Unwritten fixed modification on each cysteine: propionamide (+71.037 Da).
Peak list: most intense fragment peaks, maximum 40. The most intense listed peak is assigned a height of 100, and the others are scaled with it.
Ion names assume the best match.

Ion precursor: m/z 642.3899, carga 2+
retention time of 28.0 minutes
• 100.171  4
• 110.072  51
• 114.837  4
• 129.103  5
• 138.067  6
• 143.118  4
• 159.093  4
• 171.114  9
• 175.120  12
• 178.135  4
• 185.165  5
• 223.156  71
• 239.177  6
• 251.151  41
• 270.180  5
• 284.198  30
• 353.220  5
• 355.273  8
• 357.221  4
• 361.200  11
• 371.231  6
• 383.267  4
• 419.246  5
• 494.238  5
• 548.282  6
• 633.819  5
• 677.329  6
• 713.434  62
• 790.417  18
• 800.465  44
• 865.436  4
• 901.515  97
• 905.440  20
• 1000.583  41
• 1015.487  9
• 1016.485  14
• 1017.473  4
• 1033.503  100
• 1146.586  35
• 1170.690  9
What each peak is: 143.12 is a2 | 171.11 is b2 | 175.12 is y1 | 270.18 is int(GIV) | 284.20 is b3 | 355.27 is a4 | 357.22 is y7^2 | 371.23 is int(GIVT) | 383.27 is b4 | 713.43 is y7 | 800.47 is y8 | 901.52 is y9 | 1000.58 is y10 | 1170.69 is y12
Shortlist:
* IGIVTSPTGAVLR (0.99)
Modified residues: none
Elemental formula: C57H102N16O17
Monoisotopic mass: 1282.7609 Da
Error: +3.4 ppm
Matched intensity: 43%
Probably mixed in: HIQDLEEMIR, charge 2, m/z 642.33; its peaks: 251.15 is b2 | 419.25 is y3 | 494.24 is b4 | 677.33 is y5 | 790.42 is y6 | 905.44 is y7 | 1033.50 is y8 | 1146.59 is y9

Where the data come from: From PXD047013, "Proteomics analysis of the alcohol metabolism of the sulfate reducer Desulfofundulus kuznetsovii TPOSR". Organism(s): Desulfofundulus sp. TPOSR. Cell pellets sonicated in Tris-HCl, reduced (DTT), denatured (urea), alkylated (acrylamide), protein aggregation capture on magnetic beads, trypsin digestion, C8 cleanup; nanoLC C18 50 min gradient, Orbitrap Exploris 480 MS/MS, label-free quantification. Enzymatic digestion was performed using trypsin. Measured on Orbitrap Exploris 480 (HCD).